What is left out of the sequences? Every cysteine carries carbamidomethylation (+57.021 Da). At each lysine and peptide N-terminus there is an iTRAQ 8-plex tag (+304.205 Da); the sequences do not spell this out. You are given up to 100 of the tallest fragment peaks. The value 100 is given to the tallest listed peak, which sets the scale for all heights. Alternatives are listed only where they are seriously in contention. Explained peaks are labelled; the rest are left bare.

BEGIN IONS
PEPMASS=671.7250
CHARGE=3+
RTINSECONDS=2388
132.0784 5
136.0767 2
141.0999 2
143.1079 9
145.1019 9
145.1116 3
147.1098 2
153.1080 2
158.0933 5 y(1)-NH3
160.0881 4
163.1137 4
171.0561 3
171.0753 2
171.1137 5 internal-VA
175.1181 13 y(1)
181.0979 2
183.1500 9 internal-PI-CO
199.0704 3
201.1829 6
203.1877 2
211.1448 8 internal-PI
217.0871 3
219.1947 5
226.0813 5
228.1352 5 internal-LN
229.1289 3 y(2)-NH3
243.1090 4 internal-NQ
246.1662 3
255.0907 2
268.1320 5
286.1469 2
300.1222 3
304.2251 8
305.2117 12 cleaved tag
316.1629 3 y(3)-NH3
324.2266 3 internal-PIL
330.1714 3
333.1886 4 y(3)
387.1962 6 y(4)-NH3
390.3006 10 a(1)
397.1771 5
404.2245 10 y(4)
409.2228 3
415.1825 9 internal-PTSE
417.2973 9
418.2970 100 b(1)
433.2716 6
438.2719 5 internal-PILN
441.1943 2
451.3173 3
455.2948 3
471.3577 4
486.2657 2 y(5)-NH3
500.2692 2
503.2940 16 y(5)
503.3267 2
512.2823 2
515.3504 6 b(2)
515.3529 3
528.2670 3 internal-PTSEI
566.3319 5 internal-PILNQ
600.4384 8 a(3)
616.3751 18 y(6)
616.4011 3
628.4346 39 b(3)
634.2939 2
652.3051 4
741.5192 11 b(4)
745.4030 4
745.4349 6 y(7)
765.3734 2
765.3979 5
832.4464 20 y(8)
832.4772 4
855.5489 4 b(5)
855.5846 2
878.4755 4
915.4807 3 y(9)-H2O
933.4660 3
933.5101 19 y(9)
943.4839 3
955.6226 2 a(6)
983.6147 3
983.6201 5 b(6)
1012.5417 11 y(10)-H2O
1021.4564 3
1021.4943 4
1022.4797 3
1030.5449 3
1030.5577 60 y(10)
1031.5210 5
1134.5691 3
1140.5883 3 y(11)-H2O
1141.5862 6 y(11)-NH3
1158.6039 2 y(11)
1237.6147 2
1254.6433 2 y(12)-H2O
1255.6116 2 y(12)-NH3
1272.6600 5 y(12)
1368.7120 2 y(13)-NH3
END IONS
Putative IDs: {"LPILNQPTSEIVASAR": "confident"}
Calculated monoisotopic mass: 2012.1573 Da
Protein: Perilipin-2 (Plin2, P43883)
Residues: 94-109
Protein's organism: Mus musculus
Order not fixed by the main ion series: S14-A15

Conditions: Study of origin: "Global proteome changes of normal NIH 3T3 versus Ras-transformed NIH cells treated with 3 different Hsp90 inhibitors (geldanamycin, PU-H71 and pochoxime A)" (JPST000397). Sample source (organism): Mus musculus. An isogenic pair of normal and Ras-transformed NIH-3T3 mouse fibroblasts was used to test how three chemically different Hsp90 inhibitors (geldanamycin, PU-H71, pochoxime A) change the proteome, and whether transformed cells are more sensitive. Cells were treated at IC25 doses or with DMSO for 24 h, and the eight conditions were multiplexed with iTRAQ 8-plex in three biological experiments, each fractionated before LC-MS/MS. The sample: material: cultured fibroblast cells; time: 24 h treatment; medium: DMEM with 10% fetal bovine serum; mixed in run: normal NIH-3T3 and Ras-transformed NIH-3T3 cells treated with vehicle (DMSO), geldanamycin, PU-H71 or pochoxime A. enzyme=trypsin. Spectra were acquired on TripleTOF 5600.